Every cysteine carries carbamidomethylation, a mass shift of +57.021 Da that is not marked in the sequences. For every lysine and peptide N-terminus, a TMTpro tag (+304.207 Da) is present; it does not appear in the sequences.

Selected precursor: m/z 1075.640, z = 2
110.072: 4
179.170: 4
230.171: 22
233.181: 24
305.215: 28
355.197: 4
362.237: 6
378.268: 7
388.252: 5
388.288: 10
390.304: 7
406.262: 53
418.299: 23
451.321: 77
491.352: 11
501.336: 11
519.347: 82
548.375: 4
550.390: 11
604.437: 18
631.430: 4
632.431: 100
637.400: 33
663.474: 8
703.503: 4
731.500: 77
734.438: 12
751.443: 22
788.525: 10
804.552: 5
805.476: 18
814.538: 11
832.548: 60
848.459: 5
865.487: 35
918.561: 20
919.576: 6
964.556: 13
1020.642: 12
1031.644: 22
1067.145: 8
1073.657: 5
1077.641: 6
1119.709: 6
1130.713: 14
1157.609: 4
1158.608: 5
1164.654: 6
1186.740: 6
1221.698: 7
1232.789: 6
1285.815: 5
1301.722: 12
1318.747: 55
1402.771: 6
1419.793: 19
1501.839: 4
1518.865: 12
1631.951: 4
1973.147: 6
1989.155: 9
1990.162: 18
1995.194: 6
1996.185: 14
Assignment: TLIVTPGSLVNNWK
Confidence: probable
Runners-up: none close
Mods: only the fixed ones
Bonds covered: 12 of 13
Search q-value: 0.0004
Protein: DNA repair and recombination protein RAD54B (RAD54B, Q9Y620)
Location: 358-371
Observed mass: 2149.265 Da
Residues the ladder does not order: G7-S8
Peak annotations: 305.215 tag ion, 355.197 internal VTPG, 378.268 a1, 406.262 b1, 451.321 y1, 491.352 a2, 501.336 b2-H2O, 519.347 b2, 604.437 a3, 632.431 b3, 637.400 y2, 703.503 a4, 731.500 b4, 751.443 y3, 804.552 a5, 814.538 b5-H2O, 832.548 b5, 848.459 y4-NH3, 865.487 y4, 964.556 y5, 1073.657 b8, 1077.641 y6, 1186.740 b9, 1221.698 y8, 1285.815 b10, 1301.722 y9-NH3, 1318.747 y9, 1402.771 y10-NH3, 1419.793 y10, 1501.839 y11-NH3, 1518.865 y11, 1631.951 y12

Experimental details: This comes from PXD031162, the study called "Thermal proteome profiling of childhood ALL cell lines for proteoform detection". The sample was sourced from Homo sapiens. Cells heated 3 min at 8 temperatures (41–63 °C), freeze-thaw lysis, soluble fraction digested with Lys-C/trypsin, TMTpro 16-plex labeled (two cell lines per set), HiRIEF fractionation (pI 3-10), nanoLC C18 on Q Exactive HF, DDA top5 HCD. The protein sample was treated with trypsin for digestion. Mass spectrometer: Q Exactive HF. Fragmentation method: HCD.